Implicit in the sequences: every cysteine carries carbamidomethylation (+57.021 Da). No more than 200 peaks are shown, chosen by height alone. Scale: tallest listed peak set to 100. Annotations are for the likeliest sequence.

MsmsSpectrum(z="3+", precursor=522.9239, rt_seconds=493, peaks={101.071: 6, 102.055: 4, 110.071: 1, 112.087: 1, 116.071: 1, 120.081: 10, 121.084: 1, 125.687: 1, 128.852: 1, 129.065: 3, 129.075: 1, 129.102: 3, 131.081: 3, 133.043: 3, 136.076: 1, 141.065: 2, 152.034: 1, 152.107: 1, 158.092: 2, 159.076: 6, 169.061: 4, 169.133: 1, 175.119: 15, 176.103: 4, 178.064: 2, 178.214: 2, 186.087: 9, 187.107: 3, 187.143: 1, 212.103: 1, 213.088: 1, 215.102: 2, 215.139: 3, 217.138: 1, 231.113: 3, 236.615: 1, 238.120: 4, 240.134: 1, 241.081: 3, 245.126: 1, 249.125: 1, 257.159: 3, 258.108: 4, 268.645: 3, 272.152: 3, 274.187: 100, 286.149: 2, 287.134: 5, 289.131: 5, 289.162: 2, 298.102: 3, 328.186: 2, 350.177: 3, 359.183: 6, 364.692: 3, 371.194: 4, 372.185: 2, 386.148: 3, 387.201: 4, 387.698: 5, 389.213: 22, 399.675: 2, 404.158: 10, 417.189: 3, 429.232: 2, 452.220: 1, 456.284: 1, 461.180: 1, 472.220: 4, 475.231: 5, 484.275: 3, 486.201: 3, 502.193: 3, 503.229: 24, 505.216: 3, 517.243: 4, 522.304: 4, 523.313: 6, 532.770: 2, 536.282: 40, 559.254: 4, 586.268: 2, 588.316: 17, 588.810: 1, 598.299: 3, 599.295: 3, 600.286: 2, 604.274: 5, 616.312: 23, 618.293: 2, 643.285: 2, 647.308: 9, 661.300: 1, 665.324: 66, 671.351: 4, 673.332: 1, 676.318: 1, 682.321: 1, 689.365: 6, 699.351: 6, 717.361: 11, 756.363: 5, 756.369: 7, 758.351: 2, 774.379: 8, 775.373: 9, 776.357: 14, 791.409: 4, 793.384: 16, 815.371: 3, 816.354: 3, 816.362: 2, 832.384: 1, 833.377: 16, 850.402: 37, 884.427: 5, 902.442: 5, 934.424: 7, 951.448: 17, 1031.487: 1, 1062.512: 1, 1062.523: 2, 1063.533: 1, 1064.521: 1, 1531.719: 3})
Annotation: 175.119 y1 | 274.187 y2 | 389.213 y3 | 536.282 y4 | 268.645 y4^2+ | 665.324 y5 | 793.384 y6 | 850.402 y7 | 951.448 y8 | 532.770 y9^2+ | 289.131 b2 | 404.158 b3 | 503.229 b4 | 616.312 b5 | 717.361 b6 | 359.183 b6^2+ | 774.379 b7 | 387.698 b7^2+ | 902.442 b8 | 1031.487 b9 | 158.092 y1-NH3 | 257.159 y2-NH3 | 372.185 y3-NH3 | 647.308 y5-H2O | 775.373 y6-H2O | 776.357 y6-NH3 | 833.377 y7-NH3 | 417.189 y7-NH3^2+ | 934.424 y8-NH3 | 386.148 b3-H2O | 486.201 b4-NH3 | 598.299 b5-H2O | 699.351 b6-H2O | 350.177 b6-H2O^2+ | 756.369 b7-H2O | 884.427 b8-H2O | 133.043 a1 | 475.231 a4 | 588.316 a5 | 689.365 a6 | 517.243 prec-NH3^3+ | 131.081 int(TG-CO) | 141.065 int(TG-H2O) | 159.076 int(TG) | 186.087 int(GQ) | 187.107 int(DV-CO) | 187.143 int(LT-CO) | 215.102 int(DV) | 215.139 int(LT) | 258.108 int(QE) | 287.134 int(TGQ) | 328.186 int(DVL) | 429.232 int(DVLT) | 456.284 int(KDVL) | 101.071 Imm-Q | 102.055 Imm-E | 112.087 Imm-R-NH3 | 120.081 Imm-F | 121.084 Imm-F isotope
Rank 1: CKDVLTGQEFDVR, 99%
PTMs: only the fixed ones | Backbone bonds with an ion: 11 of 12 | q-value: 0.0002

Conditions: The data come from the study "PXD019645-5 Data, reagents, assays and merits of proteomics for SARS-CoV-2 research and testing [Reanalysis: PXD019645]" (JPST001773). Cleaved with trypsin. Measurements were performed with Orbitrap Fusion Lumos as the instrument.